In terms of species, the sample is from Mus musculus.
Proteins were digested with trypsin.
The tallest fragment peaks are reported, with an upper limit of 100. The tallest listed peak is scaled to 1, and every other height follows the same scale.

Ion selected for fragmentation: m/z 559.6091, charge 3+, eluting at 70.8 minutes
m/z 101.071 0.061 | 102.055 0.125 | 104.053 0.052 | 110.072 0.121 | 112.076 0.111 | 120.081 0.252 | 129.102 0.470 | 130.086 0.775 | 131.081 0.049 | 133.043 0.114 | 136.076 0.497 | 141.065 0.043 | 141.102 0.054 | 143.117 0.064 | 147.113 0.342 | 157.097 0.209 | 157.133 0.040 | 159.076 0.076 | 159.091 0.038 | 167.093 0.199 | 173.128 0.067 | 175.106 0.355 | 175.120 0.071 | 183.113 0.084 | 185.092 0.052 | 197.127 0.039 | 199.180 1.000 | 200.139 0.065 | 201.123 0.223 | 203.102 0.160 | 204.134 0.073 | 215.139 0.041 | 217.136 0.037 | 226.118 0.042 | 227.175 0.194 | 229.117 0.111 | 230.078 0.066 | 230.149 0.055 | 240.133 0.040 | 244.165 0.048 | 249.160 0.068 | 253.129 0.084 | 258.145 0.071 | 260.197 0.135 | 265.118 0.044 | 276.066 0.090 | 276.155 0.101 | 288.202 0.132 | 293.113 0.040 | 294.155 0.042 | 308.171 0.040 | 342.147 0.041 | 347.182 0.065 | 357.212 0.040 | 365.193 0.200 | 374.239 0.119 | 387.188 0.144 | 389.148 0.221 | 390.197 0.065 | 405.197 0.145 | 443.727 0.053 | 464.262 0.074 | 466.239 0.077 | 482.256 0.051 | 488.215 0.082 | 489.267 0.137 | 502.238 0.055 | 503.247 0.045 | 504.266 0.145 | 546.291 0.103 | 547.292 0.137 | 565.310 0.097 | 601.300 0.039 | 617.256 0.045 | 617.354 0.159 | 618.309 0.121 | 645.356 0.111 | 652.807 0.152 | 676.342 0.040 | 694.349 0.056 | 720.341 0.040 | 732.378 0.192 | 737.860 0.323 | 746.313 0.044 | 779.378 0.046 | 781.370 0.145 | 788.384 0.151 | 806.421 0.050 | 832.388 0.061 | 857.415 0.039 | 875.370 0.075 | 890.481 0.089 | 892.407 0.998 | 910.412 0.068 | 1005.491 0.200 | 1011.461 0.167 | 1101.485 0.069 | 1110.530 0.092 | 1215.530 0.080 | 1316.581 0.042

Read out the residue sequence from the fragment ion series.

The precursor m/z of 559.6091 at charge 3+ translates to a neutral mass of 1675.805 Da.

The y-ion series, read from the C-terminus, with a start of 19.018 (water plus a proton):
y1 147.113: +128.095 = K
y2 260.197: +113.084 = L/I
y3 374.239: +114.042 = N
y4 489.267: +115.028 = D
y5 618.309: +129.042 = E
y6 781.370: +163.061 = Y
y7 910.412: +129.042 = E
y8 1011.461: +101.049 = T
y9 1110.530: +99.069 = V
Delta (MH+ - last y): 566.28 = residues not identified by this step

From these steps alone: {566.28}VTEYEDNLK. Read L as L or I.

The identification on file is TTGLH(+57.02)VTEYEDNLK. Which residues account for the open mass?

- TTGLH(+57.02): calculated 566.281, observed 566.28
Calculated mass 1675.805 Da; observed 1675.805 Da.

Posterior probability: 0.90
Peak identities:
* 102.055 = immonium E
* 110.072 = immonium H
* 129.102 = y1-H2O
* 130.086 = y1-NH3
* 136.076 = immonium Y
* 147.113 = y1
* 175.106 = a2
* 185.092 = b2-H2O
* 203.102 = b2
* 260.197 = y2
* 357.212 = y3-NH3
* 365.193 = internal GLH(+57.02)
* 374.239 = y3
* 464.262 = internal GLH(+57.02)V
* 466.239 = internal TGLH(+57.02)
* 489.267 = y4
* 618.309 = y5
* 652.807 = y10++
* 737.860 = y12++
* 779.378 = y13-H2O++
* 781.370 = y6
* 788.384 = y13++
* 892.407 = y7-H2O
* 910.412 = y7
* 1011.461 = y8
* 1110.530 = y9